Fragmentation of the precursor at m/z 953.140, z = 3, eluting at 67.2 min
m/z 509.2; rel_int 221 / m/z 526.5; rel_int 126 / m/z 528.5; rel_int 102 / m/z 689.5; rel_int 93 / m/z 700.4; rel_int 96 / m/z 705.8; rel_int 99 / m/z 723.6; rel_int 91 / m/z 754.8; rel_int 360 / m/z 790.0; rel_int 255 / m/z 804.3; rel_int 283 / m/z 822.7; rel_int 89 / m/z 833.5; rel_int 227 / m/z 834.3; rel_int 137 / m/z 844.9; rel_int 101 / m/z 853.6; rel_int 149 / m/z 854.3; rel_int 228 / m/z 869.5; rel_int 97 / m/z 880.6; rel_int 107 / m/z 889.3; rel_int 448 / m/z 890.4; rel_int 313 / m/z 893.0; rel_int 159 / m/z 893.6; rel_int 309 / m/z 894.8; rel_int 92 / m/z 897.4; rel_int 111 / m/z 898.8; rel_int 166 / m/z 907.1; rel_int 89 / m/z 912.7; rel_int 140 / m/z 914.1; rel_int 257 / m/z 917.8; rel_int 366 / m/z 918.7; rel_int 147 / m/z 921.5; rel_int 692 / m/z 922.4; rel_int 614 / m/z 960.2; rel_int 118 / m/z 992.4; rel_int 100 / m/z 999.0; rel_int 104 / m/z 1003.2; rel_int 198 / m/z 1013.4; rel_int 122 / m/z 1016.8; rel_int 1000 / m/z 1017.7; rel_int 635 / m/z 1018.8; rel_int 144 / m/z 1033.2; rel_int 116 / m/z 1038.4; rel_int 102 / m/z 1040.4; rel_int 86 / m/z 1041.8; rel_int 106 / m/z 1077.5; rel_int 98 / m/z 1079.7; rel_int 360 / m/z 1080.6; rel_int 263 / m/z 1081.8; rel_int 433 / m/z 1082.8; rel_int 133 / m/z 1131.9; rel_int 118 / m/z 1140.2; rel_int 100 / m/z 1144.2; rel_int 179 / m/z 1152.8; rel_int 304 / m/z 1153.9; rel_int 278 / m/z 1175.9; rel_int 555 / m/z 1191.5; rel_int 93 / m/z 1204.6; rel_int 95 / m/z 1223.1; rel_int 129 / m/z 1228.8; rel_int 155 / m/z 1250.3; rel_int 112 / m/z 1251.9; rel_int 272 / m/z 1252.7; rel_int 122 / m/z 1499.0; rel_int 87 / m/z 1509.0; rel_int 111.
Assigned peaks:
y(6) 689.5
b(15)++ 754.8
b(16)++ 804.3
b(17)++ 853.6
b(18)++ 889.3
b(20)++ 1013.4
b(21)++ 1041.8
b(11) 1079.7
b(11) M+1 1080.6
y(10) 1081.8
y(10) M+1 1082.8
y(11) 1152.8
y(11) M+1 1153.9
y(12) 1251.9
y(12) M+1 1252.7
Leading candidate: GSEIGDRVAGHPESDVVAFTGSTEVGKR [90%]
Modifications: none; Molecular formula: C120H193N37O44; Order taken from the database: G1-H11, P12-D15, F19-T20, T23-R28

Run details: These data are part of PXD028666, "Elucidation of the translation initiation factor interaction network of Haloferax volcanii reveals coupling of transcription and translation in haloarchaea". The sample is from Haloferax volcanii. The study maps the protein-protein interaction network of archaeal translation initiation factors and RNA polymerase subunits in Haloferax volcanii. N-terminally His6-tagged baits were overproduced in deletion or wild-type strains, affinity isolated under high salt, and co-isolated proteins identified by LC-MS/MS, with DHFR-overproducing and empty-vector strains as negative controls, in three biological replicates. Experimental condition: material: cytoplasmic extract, nickel affinity eluate; extract: His6-tag co-affinity isolation, tryptic digest. The proteins had been digested by trypsin. Spectra were acquired by CID fragmentation; the instrument was LTQ Orbitrap Velos. Fragment m/z values are accurate only to about 0.5.